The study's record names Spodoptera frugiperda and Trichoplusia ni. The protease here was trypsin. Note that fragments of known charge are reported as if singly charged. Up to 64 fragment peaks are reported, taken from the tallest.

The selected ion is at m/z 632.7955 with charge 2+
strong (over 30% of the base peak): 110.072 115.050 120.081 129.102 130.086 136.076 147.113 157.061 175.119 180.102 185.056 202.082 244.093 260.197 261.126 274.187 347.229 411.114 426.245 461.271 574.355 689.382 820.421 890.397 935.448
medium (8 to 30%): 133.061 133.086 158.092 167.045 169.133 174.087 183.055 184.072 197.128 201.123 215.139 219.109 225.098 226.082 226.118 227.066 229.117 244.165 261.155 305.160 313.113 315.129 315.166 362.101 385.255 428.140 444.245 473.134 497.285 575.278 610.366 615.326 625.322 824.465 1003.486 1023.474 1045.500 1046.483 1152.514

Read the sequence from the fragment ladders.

In neutral form, the 2+ precursor at m/z 632.7955 has a mass of 1263.576 Da.

Series: y; read from: C-terminus; start: water plus a proton (19.018):
y1 147.113: +128.095 = K
y2 260.197: +113.084 = L/I
y3 347.229: +87.032 = S
y4 461.271: +114.042 = N
y5 574.355: +113.084 = L/I
y6 689.382: +115.027 = D
y7 820.421: +131.039 = M
y8 935.448: +115.027 = D
Mass difference, last y ion to MH+: 329.14 = an unread stretch

These steps get as far as <329.14>DMDLNSLK, leaving the gaps open. Any L could be I.

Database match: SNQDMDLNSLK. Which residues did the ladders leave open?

The gap of 329.14 is SNQ, calculated 329.134.
The whole peptide comes to 1263.577 Da, against 1263.576 measured.

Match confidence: confident, 99%
Ion assignments: 129.102 y1-H2O, 130.086 y1-NH3, 147.113 y1, 174.087 a2, 184.072 b2-H2O, 185.056 b2-NH3, 202.082 b2, 260.197 y2, 313.113 b3-NH3, 315.166 internal-LNS, 347.229 y3, 362.101 internal-DMD, 428.140 b4-NH3, 444.245 y4-NH3, 461.271 y4, 574.355 y5, 689.382 y6, 820.421 y7, 935.448 y8, 1045.500 y9-H2O, 1046.483 y9-NH3